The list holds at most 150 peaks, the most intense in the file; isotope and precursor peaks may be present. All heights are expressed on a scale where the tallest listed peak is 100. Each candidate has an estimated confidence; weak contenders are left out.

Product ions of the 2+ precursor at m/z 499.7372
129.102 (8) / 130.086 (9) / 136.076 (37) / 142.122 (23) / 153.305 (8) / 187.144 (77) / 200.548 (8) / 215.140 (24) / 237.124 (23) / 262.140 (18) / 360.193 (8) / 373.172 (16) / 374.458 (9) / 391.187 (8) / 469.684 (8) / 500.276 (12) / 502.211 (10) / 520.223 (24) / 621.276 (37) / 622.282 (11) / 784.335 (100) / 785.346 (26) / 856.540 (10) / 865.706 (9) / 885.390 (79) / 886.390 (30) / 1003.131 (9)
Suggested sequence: ITYTEEDK
Estimated confidence: 0.99
Modified residues: none
Molecular formula: C43H67N9O18
Monoisotopic mass: 997.4604 Da
Intensity explained: 78%
Cleavages seen: 6 of 7
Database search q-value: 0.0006
Protein: Vigilin (BV898_13613, A0A1W0WA99)
Taxon: Hypsibius exemplaris
Fragment annotation: y1-H2O 129.102, y1-NH3 130.086, Imm-Y 136.076, a2 187.144, b2 215.140, y2 262.140, b3-H2O 360.193, y3-H2O 373.172, y3 391.187, y4-H2O 502.211, y4 520.223, y5 621.276, y5 M+1 622.282, y6 784.335, y7 885.390, y7 M+1 886.390

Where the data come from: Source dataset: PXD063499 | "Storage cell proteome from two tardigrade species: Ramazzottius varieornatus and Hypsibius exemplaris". Species listed for the study: Ramazzottius varieornatus and Hypsibius exemplaris. Sample conditions: material: storage cells; treatment: starved 48 h. The digesting enzyme was trypsin. Instrument: Orbitrap Exploris 480 (fragmentation by HCD).